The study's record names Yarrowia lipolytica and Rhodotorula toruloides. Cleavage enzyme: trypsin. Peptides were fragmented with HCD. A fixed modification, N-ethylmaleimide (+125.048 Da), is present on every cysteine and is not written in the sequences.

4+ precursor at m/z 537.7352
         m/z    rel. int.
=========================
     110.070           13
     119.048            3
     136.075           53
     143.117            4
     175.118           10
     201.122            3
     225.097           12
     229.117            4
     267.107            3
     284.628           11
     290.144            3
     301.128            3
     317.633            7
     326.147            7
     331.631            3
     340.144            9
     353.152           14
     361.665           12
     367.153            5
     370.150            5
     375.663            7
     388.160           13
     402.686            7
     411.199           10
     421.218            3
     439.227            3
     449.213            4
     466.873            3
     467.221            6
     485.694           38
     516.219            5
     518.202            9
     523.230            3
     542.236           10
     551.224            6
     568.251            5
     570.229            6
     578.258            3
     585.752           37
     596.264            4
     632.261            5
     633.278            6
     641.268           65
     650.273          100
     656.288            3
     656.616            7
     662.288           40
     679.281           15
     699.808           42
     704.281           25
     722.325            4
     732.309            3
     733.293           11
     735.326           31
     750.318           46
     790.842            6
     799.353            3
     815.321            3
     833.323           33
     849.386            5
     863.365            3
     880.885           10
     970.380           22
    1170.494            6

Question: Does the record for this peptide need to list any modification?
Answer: No modification to report.

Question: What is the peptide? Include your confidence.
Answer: YSHYQAVESLHEWCDR
Confidence: 99%
Other possibilities: none found

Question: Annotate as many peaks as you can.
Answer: 110.07 is imm. H; 136.08 is imm. Y; 175.12 is y1; 201.12 is int. SL; 225.10 is int. SH; 229.12 is int. VE; 267.11 is b4-H2O²⁺; 290.14 is y2; 301.13 is int. HY; 331.63 is b5-NH3²⁺; 340.14 is b5²⁺; 367.15 is b6-NH3²⁺; 370.15 is b3-H2O; 375.66 is b6²⁺; 388.16 is b3; 466.87 is y10³⁺; 467.22 is int. ESLH; 485.69 is y6²⁺; 516.22 is int. SHYQ; 518.20 is y3; 523.23 is a4; 542.24 is y7²⁺; 551.22 is b4; 585.75 is y8²⁺; 633.28 is y14³⁺; 641.27 is y9-H2O²⁺; 650.27 is y9²⁺; 662.29 is y15³⁺; 679.28 is b5; 699.81 is y10²⁺; 704.28 is y4; 722.33 is a6; 732.31 is b6-H2O; 733.29 is b6-NH3; 735.33 is y11²⁺; 750.32 is b6; 790.84 is y12-NH3²⁺; 799.35 is y12²⁺; 833.32 is y5; 849.39 is b7; 880.89 is y13²⁺; 970.38 is y6; 1170.49 is y8